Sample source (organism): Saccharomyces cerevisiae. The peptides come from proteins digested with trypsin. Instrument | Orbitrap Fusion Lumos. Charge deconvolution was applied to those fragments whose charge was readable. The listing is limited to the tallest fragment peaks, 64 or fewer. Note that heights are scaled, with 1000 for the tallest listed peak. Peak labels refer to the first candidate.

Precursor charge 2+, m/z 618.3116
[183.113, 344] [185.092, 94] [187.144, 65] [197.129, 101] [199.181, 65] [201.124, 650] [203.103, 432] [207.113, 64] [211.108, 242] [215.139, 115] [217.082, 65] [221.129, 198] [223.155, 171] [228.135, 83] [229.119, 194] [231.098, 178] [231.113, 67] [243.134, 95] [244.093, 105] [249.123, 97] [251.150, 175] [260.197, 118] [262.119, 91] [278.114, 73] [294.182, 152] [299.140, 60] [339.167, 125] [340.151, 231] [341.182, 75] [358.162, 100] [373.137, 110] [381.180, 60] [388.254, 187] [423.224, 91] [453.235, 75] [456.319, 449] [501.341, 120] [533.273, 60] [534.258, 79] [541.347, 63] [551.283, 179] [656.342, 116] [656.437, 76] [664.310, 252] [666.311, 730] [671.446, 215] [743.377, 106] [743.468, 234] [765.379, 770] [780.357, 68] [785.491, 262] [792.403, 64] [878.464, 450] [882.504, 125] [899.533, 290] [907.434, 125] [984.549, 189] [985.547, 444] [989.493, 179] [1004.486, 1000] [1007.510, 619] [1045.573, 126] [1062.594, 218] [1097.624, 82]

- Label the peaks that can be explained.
  294.18 → y2
423.22 → y3
551.28 → y4
666.31 → y5
765.38 → y6
878.46 → y7
1007.51 → y8
229.12 → b2
358.16 → b3
533.27 → y4-H2O
534.26 → y4-NH3
989.49 → y8-H2O
211.11 → b2-H2O
340.15 → b3-H2O
453.24 → b4-H2O
201.12 → a2
373.14 → internal DQE

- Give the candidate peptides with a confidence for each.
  {"EVELVDQEFK": "99%"}

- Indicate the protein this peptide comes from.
  E3 ubiquitin-protein ligase listerin (RKR1, Q04781), residues 989 to 998.